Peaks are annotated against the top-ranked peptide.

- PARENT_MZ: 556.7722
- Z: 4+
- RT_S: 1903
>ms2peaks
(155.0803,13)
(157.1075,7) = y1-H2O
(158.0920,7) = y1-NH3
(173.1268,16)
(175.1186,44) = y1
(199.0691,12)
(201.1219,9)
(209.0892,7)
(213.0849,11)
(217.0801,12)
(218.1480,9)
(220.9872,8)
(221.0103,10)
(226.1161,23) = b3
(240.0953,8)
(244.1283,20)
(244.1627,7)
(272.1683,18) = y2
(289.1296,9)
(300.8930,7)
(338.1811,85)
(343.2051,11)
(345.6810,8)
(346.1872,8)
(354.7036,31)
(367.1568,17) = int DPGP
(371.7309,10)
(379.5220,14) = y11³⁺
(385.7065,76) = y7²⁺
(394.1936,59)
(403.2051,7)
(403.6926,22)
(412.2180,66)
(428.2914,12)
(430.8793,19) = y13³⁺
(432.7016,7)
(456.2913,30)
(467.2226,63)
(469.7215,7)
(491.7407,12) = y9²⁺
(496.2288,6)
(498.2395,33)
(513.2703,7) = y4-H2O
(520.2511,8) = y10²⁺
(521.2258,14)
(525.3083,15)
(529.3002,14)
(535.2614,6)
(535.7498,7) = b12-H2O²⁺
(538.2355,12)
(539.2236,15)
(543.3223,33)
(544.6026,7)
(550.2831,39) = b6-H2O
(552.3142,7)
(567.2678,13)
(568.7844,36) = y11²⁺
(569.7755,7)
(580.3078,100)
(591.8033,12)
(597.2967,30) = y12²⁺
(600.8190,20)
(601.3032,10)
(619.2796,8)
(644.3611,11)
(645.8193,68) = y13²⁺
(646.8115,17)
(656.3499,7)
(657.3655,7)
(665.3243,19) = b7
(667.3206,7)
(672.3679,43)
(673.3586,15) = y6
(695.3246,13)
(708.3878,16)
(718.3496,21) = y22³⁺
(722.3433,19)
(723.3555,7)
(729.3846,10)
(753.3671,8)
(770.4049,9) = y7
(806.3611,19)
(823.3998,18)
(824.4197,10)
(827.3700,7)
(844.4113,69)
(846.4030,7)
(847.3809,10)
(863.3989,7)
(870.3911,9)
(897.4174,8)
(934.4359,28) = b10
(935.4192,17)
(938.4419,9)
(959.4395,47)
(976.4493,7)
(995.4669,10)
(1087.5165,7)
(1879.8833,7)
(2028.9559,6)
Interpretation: AGPARDPGPDPGPGPDPAARCPR [almost certain]
Modified residues: none | Formula: C93H146N32O30S | Error: -0.3 ppm | Intensity explained: 28% | Bond coverage: 12 of 22 | From protein: E3 ubiquitin-protein ligase TRIM65 (TRIM65, Q6PJ69) | Protein's organism: Homo sapiens | Stretches of unproven order: G2-P3, A4-P7, G8-D10, P15-D16, A18-C21
Apparently also in the isolation window: RVSISEGDDKIEYR, charge 3, m/z 556.29; its peaks: y2 338.18, b3 343.21, b4 456.29, y3 467.22, b5 543.32, y4 580.31, b6 672.37, b7 729.38, b8 844.41, b9 959.44

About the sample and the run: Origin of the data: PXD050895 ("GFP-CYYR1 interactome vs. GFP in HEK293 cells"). This sample is of Homo sapiens origin. Recorded for this sample: strain: HEK293; material: cell lysate; extract: GFP-Trap affinity pull-down. The digestion used trypsin. Fragment spectra were generated by HCD and measured on Q Exactive HF-X.